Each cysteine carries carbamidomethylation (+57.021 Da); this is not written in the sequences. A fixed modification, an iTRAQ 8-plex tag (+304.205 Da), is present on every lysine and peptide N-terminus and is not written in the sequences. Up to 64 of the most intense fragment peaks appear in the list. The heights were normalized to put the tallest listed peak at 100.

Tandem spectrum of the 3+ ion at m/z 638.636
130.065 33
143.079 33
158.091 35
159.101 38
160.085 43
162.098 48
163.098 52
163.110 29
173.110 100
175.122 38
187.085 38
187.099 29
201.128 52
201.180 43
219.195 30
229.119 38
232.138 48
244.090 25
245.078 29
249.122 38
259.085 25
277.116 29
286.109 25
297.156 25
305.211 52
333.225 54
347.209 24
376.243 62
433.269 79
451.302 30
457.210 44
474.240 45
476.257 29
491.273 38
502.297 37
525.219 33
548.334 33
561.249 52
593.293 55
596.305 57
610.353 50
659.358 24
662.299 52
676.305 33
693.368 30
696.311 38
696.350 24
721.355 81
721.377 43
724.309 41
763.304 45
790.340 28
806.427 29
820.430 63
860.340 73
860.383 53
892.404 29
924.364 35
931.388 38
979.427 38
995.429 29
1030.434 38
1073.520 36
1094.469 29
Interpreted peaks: {"y1+ +R": 175.122, "y2+ +G": 232.138, "y8+": 924.364, "y10+ +VA": 1094.469, "b1+ +A": 376.243, "b2+ +G": 433.269, "b3+ +C": 593.293, "b4+ +Q": 721.355, "b5+ +V": 820.430, "y1-NH3+": 158.091, "y7-CH4SO+": 763.304, "y9-CH4SO+": 931.388, "whole tag": 305.211}
Match: AGCQVVAPSDMM[Oxidation]DGR
ID confidence: low, 50%
Alternative assignments: AGCQVVAPSDM[Oxidation]MDGR - low, 50%
Taxon: Felis catus

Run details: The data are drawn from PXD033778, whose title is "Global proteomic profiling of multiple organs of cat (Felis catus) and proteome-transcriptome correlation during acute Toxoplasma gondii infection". Species: Felis catus. Sample details: time: 7 days post-infection. Enzyme: trypsin. The spectra were recorded on TripleTOF 5600.